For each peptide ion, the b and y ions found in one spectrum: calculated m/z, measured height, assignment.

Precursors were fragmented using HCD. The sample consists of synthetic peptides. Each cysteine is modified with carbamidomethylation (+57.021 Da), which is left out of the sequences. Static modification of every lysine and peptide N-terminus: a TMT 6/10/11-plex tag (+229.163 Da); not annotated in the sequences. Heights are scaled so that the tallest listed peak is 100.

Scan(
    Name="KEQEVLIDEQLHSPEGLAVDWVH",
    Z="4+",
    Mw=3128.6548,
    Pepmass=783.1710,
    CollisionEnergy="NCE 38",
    mz=np.array([156.077, 255.145, 294.218, 358.739, 422.768, 441.224, 487.290, 536.824, 556.251, 587.428, 593.366, 641.031, 649.908, 655.320, 670.042, 707.421, 716.471, 726.357, 745.407, 764.414, 771.943, 802.109, 825.788, 835.972, 844.529, 892.514, 896.462, 897.153, 961.043, 973.572, 1004.559, 1072.640, 1122.558, 1185.724, 1209.590, 1298.808, 1413.835, 1542.878]),
    intensity=np.array([100, 13, 2, 4, 4, 4, 22, 28, 4, 3, 41, 4, 20, 2, 9, 41, 1, 2, 2, 5, 21, 3, 3, 26, 1, 10, 1, 2, 3, 3, 3, 3, 4, 3, 1, 2, 2, 1]),
    assignment=["y1", "y2", "b1(2+)", "b2(2+)", "b3(2+)", "y3", "b4(2+)", "b5(2+)", "y4", "b1", "b6(2+)", "b12(3+)", "b7(2+)", "y5", "b13(3+)", "b8(2+)", "b2", "y6", "b15(3+)", "b16(3+)", "b9(2+)", "b17(3+)", "b18(3+)", "b10(2+)", "b3", "b11(2+)", "y8", "b20(3+)", "b12(2+)", "b4", "b13(2+)", "b5", "y10", "b6", "y11", "b7", "b8", "b9"]
)

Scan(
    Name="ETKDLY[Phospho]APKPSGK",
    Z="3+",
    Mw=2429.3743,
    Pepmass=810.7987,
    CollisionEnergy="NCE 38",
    mz=np.array([359.213, 376.276, 409.263, 433.297, 460.260, 466.776, 487.824, 520.329, 523.318, 536.350, 571.869, 617.382, 644.833, 680.352, 693.383, 749.925, 807.439, 817.518, 907.507, 932.545, 974.640, 1036.592, 1045.629, 1071.693, 1142.730, 1288.659, 1359.696]),
    intensity=np.array([12, 8, 2, 10, 7, 29, 3, 6, 7, 45, 15, 100, 10, 8, 2, 12, 2, 5, 19, 20, 1, 2, 4, 9, 2, 2, 3]),
    assignment=["b1", "y1", "b3(2+)", "y2", "b2", "b4(2+)", "y5(2+)", "y3", "b5(2+)", "y6(2+)", "y7(2+)", "y4", "b6(2+)", "b7(2+)", "y8(2+)", "y9(2+)", "y10(2+)", "b3", "b9(2+)", "b4", "y5", "y12(2+)", "b5", "y6", "y7", "b6", "b7"]
)

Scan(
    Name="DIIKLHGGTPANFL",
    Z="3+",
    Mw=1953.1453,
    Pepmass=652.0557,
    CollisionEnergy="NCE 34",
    mz=np.array([132.102, 279.170, 345.197, 393.213, 457.230, 458.281, 464.815, 561.303, 571.365, 589.887, 618.397, 646.908, 662.351, 697.432, 745.958, 781.477, 838.498, 928.623, 1041.707]),
    intensity=np.array([13, 40, 29, 2, 10, 12, 41, 10, 10, 85, 33, 52, 6, 100, 5, 29, 77, 5, 4]),
    assignment=["y1", "y2", "b1", "y3", "y9(2+)", "b2", "b4(2+)", "y5", "b3", "b6(2+)", "b7(2+)", "b8(2+)", "y6", "b9(2+)", "b10(2+)", "b11(2+)", "b12(2+)", "b4", "b5"]
)

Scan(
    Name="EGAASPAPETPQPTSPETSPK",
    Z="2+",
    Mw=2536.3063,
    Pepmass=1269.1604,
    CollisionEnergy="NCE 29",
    mz=np.array([359.213, 376.276, 416.234, 473.328, 487.271, 558.308, 560.361, 645.341, 661.408, 699.377, 742.393, 749.901, 790.451, 813.430, 814.422, 862.949, 887.504, 910.483, 946.994, 974.536, 990.510, 1026.028, 1039.526, 1075.583, 1090.058, 1140.573, 1172.636, 1237.626, 1300.695, 1365.685, 1397.747, 1498.795, 1563.785, 1650.817, 1724.890, 1795.927, 1876.913, 1892.980, 1977.960, 1980.012]),
    intensity=np.array([11, 6, 5, 72, 18, 38, 22, 85, 23, 5, 3, 3, 2, 100, 17, 14, 69, 2, 25, 23, 14, 2, 39, 3, 5, 70, 82, 3, 4, 55, 81, 25, 10, 17, 46, 4, 5, 28, 4, 6]),
    assignment=["b1", "y1", "b2", "y2", "b3", "b4", "y3", "b5", "y4", "y11(2+)", "b6", "y12(2+)", "y5", "b7", "y13(2+)", "y14(2+)", "y6", "b8", "y16(2+)", "y7", "y17(2+)", "y18(2+)", "b9", "y8", "y20(2+)", "b10", "y9", "b11", "y10", "b12", "y11", "y12", "b14", "b15", "y14", "y15", "b17", "y16", "b18", "y17"]
)